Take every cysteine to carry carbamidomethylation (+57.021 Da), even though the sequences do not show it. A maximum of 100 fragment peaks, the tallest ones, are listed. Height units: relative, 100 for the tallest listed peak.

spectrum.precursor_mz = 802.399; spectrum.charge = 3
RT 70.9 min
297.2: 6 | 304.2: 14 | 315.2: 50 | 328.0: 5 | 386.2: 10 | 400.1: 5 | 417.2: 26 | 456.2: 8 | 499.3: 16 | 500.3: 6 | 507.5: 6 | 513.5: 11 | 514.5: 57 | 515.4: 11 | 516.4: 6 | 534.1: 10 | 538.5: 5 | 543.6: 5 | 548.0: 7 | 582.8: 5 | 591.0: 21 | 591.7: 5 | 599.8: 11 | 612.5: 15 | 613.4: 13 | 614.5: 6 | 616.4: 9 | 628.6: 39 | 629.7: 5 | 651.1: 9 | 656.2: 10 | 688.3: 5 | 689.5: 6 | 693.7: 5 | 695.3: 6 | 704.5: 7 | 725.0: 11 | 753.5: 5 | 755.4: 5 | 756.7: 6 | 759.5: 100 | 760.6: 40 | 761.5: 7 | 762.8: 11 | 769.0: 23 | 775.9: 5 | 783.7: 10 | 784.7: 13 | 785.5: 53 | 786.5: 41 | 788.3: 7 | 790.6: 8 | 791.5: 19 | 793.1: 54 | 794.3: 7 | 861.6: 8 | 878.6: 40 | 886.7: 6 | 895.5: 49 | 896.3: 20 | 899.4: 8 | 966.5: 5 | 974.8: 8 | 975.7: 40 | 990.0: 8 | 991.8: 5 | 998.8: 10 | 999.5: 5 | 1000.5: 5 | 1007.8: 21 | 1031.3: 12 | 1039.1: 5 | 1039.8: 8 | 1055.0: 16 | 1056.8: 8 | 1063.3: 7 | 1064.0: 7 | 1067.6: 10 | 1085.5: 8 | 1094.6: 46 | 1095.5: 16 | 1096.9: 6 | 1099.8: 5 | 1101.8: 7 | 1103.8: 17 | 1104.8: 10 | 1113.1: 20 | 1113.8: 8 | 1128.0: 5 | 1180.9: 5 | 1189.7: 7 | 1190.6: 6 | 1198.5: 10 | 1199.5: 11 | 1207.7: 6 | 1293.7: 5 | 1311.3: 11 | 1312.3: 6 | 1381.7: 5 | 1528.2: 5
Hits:
1. TPEQCPSVVSLLSESYNPHVR(+6) - 99%
Mods: a heavy SILAC label on R21
Chemical formula: C97[13C]6H163N29O35S
Intensity explained: 39%
Bonds covered: 16 of 20
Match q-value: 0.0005
Source protein: 26S proteasome non-ATPase regulatory subunit 1 (Psmd1, Q3TXS7)
Order not shown by the fragments: P2-E3, P6-V8, H19-V20
Ions assigned: y4+ at 514.5 | y16++ at 895.5 | y9+ at 1094.6 | y7+ at 878.6 | y17++ at 975.7 | y5+ at 628.6 | y3+ at 417.2 | y20+++ at 769.0 | b11-H2O++ at 591.0 | y8+ at 1007.8 | b20++ at 1113.1 | y6+ at 791.5 | y9+ isotope at 1095.5 | b11++ at 599.8 | y4+ isotope at 515.4 | b11+ at 1198.5 | b10-H2O+ at 1067.6 | b9+ at 998.8 | b5+ at 616.4 | y17+++ at 651.1 | b4+ at 456.2 | y18++ at 1039.8 | b10+ at 1085.5 | b8+ at 899.4 | y12++ at 704.5 | y9++ at 548.0 | y10+ at 1207.7 | y5+ isotope at 629.7

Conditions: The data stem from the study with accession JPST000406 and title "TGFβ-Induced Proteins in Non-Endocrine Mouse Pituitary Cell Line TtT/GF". The sample was sourced from Mus musculus. The study asks which proteins are induced by TGFβ in the mouse pituitary cell line TtT/GF, which has folliculostellate and pericyte-like properties. SILAC was used: vehicle-treated cells in light medium were mixed with heavy-labelled cells treated with TGFβ or with the TGFβ receptor I inhibitor SB431542, in three experiments, with fractionated samples measured twice. Recorded for this sample: strain: TtT/GF; material: cultured cells; silac mix: vehicle (light) and SB431542 TGFβ receptor I inhibitor (heavy); fraction: fraction 9. Protease used: trypsin. Acquisition was done on LTQ Orbitrap. Fragment masses are of low resolution, good to about 0.5 m/z.